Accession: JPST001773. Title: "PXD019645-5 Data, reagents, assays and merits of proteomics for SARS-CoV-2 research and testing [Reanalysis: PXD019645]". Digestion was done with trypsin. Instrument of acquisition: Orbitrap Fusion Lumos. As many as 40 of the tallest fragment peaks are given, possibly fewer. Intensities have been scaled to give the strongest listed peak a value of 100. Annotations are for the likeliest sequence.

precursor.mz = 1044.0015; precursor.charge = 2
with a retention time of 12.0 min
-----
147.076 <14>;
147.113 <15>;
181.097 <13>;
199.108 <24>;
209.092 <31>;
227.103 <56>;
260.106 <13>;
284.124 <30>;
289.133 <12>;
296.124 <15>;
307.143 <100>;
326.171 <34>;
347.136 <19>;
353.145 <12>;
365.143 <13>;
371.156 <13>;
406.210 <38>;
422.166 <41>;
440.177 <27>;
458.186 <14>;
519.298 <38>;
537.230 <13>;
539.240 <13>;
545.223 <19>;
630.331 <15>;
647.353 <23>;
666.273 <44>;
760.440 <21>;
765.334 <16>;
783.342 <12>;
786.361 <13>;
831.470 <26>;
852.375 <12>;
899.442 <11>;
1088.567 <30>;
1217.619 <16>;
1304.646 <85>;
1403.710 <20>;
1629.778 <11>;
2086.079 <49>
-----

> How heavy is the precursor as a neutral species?
Taking the proton mass 1.00728 off the m/z and then multiplying by 2 gives 2085.988 Da.

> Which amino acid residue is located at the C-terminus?
Residue: lysine (K).

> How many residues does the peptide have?
19 residues in total.

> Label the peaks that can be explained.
[(147.11, "y1 +K"), (307.14, "y2 +C[Carbamidomethyl]"), (406.21, "y3 +V"), (519.30, "y4 +L"), (647.35, "y5 +Q"), (760.44, "y6 +L"), (831.47, "y7 +A"), (1088.57, "y9 +EQ"), (1217.62, "y10 +E"), (1304.65, "y11 +S"), (1403.71, "y12 +V"), (227.10, "b2 +EP"), (458.19, "b5 +SSG"), (783.34, "b8 +PEV"), (289.13, "y2-H2O"), (630.33, "y5-NH3"), (209.09, "b2-H2O"), (296.12, "b3-H2O"), (440.18, "b5-H2O"), (537.23, "b6-H2O"), (666.27, "b7-H2O"), (765.33, "b8-H2O"), (852.38, "b9-H2O"), (199.11, "a2"), (260.11, "int. VC[Carbamidomethyl]"), (284.12, "int. GPE"), (326.17, "int. PEV"), (371.16, "int. SGPE")]

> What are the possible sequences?
EPSSGPEVSEEQALQLVC[Carbamidomethyl]K
How sure: high, 95%
Competing matches: -

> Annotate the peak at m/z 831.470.
At m/z 831.470 the ion is y7, which denotes the last 7 residues (ALQLVCK), charge 1+.

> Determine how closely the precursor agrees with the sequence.
Computed m/z 1044.0017, giving -0.2 ppm error.

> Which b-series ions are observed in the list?
b2, b5 and b8.

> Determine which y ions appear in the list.
y1, y2, y3, y4, y5, y6, y7, y9, y10, y11 and y12.